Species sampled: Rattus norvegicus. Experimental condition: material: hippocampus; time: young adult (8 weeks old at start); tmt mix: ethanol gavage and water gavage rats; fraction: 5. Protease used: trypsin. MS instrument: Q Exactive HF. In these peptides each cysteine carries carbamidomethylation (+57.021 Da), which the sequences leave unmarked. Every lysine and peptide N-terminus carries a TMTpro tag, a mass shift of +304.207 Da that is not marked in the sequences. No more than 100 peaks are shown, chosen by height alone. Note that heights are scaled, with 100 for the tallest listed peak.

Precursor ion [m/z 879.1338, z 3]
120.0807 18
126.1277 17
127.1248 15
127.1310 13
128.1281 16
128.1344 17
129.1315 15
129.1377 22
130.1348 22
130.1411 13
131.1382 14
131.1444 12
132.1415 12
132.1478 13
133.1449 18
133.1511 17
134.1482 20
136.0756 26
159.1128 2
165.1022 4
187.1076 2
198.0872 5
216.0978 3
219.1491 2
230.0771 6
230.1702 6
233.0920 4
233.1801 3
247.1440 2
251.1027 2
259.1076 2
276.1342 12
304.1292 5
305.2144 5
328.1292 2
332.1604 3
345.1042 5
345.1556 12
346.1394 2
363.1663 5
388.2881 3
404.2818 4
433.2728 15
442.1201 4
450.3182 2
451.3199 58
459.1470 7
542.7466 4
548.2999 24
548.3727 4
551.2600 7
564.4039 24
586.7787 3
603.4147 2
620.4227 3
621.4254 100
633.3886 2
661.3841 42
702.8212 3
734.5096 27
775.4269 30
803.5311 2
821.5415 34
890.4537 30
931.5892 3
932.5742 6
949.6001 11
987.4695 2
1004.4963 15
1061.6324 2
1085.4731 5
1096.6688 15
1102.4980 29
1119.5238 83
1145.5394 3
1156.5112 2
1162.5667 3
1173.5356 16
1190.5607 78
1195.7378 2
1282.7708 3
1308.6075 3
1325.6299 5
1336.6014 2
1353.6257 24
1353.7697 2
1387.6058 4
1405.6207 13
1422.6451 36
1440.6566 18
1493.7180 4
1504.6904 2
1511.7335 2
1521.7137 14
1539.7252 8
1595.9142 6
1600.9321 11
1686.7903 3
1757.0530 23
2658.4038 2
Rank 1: QDLNDNDAYSVFQSIGLK
Certainty: firm, 99%
Modifications: only the fixed ones; Chemical formula: C104[13C]14H185N25[15N]4O38; Explained intensity: 89%; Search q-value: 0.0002; Precursor neutral mass: 2634.380 Da
Fragment assignments:
ion	m/z
imm F	120.0807
reporter ion	126.1277
reporter ion	127.1248
reporter ion	127.1310
reporter ion	128.1281
reporter ion	128.1344
reporter ion	129.1315
reporter ion	129.1377
reporter ion	130.1348
reporter ion	130.1411
reporter ion	131.1382
reporter ion	131.1444
reporter ion	132.1415
reporter ion	132.1478
reporter ion	133.1449
reporter ion	133.1511
reporter ion	134.1482
imm Y	136.0756
SV-28 internal	159.1128
SV internal	187.1076
QS-18 internal	198.0872
QS internal	216.0978
VF-28 internal	219.1491
ND internal	230.0771
YS-18 internal	233.0920
VF internal	247.1440
YS internal	251.1027
FQ internal	276.1342
cleaved tag	305.2144
DND internal	345.1042
FQS-18 internal	345.1556
FQS internal	363.1663
b1	433.2728
y1	451.3199
NDND internal	459.1470
b2	548.2999
y2	564.4039
y3-18	603.4147
y3	621.4254
a3	633.3886
b3	661.3841
y4	734.5096
b4	775.4269
y5-18	803.5311
y5	821.5415
b5	890.4537
y6-18	931.5892
y6-17	932.5742
y6	949.6001
b6-17	987.4695
b6	1004.4963
y7	1096.6688
b7-17	1102.4980
b7	1119.5238
a8	1162.5667
b8-17	1173.5356
b8	1190.5607
y8	1195.7378
y9	1282.7708
a9	1325.6299
b9-17	1336.6014
b9	1353.6257
b10-18	1422.6451
b10	1440.6566
a11	1511.7335
b11-18	1521.7137
b11	1539.7252
b12	1686.7903